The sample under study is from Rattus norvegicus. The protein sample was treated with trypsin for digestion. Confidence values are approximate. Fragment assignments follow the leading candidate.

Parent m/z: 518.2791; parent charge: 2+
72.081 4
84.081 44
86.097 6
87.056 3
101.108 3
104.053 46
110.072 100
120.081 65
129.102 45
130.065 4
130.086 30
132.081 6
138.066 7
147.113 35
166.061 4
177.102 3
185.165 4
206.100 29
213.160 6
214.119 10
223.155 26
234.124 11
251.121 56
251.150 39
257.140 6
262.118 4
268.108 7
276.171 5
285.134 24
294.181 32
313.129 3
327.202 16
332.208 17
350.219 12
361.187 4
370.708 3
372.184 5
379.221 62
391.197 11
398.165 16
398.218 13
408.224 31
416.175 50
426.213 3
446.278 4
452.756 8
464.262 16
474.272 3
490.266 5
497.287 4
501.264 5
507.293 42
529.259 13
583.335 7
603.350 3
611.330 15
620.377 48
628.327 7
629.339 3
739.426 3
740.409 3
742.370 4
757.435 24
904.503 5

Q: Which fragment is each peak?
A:
  147.113 y1 +K
  294.181 y2 +F
  408.224 y3 +N
  507.293 y4 +V
  620.377 y5 +L
  757.435 y6 +H
  379.221 y6²⁺
  904.503 y7 +F
  452.756 y7²⁺
  416.175 b3 +MFH
  529.259 b4 +L
  628.327 b5 +V
  742.370 b6 +N
  129.102 y1-H2O
  130.086 y1-NH3
  276.171 y2-H2O
  391.197 y3-NH3
  490.266 y4-NH3
  603.350 y5-NH3
  740.409 y6-NH3
  370.708 y6-NH3²⁺
  398.165 b3-H2O
  251.121 a2
  501.264 a4
  185.165 int(LV-CO)
  213.160 int(LV)
  214.119 int(VN)
  223.155 int(HL-CO)
  234.124 int(NF-CO)
  251.150 int(HL)
  257.140 int(FH-CO)
  262.118 int(NF)
  285.134 int(FH)
  327.202 int(LVN)
  350.219 int(HLV)
  361.187 int(VNF)
  398.218 int(FHL)
  464.262 int(HLVN)
  474.272 int(LVNF)
  497.287 int(FHLV)
  72.081 imm. V
  84.081 imm. K-NH3
  86.097 imm. L/I
  87.056 imm. N
  101.108 imm. K
  104.053 imm. M
  110.072 imm. H
  120.081 imm. F

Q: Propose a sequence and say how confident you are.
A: MFHLVNFK
Match confidence: probable, 90%
Could also be: none close